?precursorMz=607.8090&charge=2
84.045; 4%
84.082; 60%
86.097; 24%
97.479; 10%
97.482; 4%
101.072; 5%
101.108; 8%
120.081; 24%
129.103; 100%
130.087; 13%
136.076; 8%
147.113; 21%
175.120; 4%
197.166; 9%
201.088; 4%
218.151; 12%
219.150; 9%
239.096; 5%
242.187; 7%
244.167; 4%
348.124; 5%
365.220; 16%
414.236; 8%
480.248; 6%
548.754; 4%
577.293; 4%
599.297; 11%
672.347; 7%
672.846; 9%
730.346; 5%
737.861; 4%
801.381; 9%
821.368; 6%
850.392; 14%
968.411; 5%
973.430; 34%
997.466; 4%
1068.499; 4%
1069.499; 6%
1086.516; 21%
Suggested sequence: KLGDASYN(deam)FAK
ID confidence: 99%
Chemical formula: C55H83N13O18 | Calculated monoisotopic mass: 1213.5979 Da | Intensity explained: 79% | Backbone bonds with an ion: 8 of 10 | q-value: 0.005 | Order taken from the database: G3-D4, S6-Y7
Peaks accounted for: imm(K-NH3) at 84.08; imm(L/I) at 86.10; a1 at 101.11; imm(F) at 120.08; y1-H2O at 129.10; y1-NH3 at 130.09; imm(Y) at 136.08; y1 at 147.11; y2 at 218.15; b2 at 242.19; y3 at 365.22; b4 at 414.24; y4 at 480.25; parent-NH3++ at 599.30; y6 at 730.35; y7 at 801.38; b8 at 850.39; y9 at 973.43; b9 at 997.47; b10 at 1068.50; y10 at 1086.52

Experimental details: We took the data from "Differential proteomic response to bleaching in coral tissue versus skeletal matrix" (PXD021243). Cleavage enzyme: trypsin. MS2 spectra: HCD, acquired on Q Exactive.